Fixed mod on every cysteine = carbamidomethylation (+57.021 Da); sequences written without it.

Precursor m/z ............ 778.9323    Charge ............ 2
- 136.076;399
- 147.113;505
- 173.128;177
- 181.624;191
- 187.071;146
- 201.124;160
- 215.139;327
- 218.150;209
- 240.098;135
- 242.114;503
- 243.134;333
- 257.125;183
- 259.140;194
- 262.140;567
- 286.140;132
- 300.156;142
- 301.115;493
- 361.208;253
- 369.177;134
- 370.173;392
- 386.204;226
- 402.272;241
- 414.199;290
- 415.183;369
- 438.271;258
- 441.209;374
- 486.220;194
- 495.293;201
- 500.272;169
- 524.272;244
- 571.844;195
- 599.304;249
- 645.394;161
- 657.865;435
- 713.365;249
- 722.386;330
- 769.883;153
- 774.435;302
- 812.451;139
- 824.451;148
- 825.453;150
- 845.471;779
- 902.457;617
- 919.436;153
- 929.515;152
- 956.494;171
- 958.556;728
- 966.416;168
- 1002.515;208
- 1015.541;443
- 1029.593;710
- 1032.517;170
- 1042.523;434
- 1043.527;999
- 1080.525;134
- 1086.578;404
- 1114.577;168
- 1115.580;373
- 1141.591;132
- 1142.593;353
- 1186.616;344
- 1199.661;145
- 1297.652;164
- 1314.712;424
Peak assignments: 147.113 is y1, 201.124 is y2-NH3, 215.139 is a2, 218.150 is y2, 243.134 is b2, 286.140 is int(GDL), 300.156 is b3, 402.272 is y4, 415.183 is b4, 500.272 is y5-NH3, 571.844 is y11^2+, 599.304 is b6, 645.394 is y6, 657.865 is y13^2+, 722.386 is y14^2+, 774.435 is y7, 845.471 is y8, 958.556 is y9, 1029.593 is y10
What it could be:
1. LEGDLALAEKDLAAK | 0.99
Modified residues: none; Calculated mass: 1555.8457 Da; Precursor error: +2.8 ppm; Backbone bonds with an ion: 12 of 14; Protein match: Protein AHNAK2 isoform X2 (Ahnak2, A0A9J7FZR3); Protein's organism: Cricetulus griseus; Residues the ladder does not order: K10-D11, L12-A13

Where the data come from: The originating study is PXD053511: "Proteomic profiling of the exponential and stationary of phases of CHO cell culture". The sample originates from Cricetulus griseus. Recorded for this sample: strain: CHO-K1GS (non-antibody producing); material: cell pellet; medium: CD FortiCHO with 4 mM L-glutamine; treatment: cycloheximide before harvest; dose: 100 µg/ml for 5 min; time: 96 h (exponential phase). Protease for the digest: trypsin. Instrument used: Orbitrap Eclipse. Fragmentation used: HCD.